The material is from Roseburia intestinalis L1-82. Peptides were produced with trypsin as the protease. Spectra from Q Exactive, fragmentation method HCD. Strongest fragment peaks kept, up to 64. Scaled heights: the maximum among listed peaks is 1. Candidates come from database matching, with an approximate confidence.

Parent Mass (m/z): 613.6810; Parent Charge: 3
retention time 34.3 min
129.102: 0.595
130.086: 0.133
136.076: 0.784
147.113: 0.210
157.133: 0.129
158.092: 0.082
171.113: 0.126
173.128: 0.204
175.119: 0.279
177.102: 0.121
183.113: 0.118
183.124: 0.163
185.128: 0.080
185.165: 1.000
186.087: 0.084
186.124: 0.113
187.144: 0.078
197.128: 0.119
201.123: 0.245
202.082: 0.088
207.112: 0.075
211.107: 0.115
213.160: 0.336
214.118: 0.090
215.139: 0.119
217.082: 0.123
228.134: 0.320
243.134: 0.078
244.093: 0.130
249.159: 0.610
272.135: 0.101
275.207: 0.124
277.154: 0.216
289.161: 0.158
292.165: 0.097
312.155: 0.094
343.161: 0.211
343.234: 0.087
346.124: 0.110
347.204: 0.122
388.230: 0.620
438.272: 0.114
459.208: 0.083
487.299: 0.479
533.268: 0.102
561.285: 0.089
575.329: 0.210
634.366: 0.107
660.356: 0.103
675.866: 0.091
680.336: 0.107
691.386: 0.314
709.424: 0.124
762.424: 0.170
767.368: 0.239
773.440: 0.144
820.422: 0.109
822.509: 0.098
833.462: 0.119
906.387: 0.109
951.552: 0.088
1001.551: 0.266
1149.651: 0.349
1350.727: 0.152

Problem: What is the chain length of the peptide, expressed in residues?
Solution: A total of 16 residues.

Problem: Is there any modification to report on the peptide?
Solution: No modifications to list.

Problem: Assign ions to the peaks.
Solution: {"147.113": "y1", "275.207": "y2", "438.272": "y3", "709.424": "y6", "822.509": "y7", "951.552": "y8", "1149.651": "y10", "575.329": "y10(2+)", "1350.727": "y12", "675.866": "y12(2+)", "213.160": "b2", "129.102": "y1-H2O", "130.086": "y1-NH3", "185.165": "a2", "136.076": "imm. Y"}

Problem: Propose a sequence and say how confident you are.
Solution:
1. LVYISNPTELGTIYKK - firm, 99%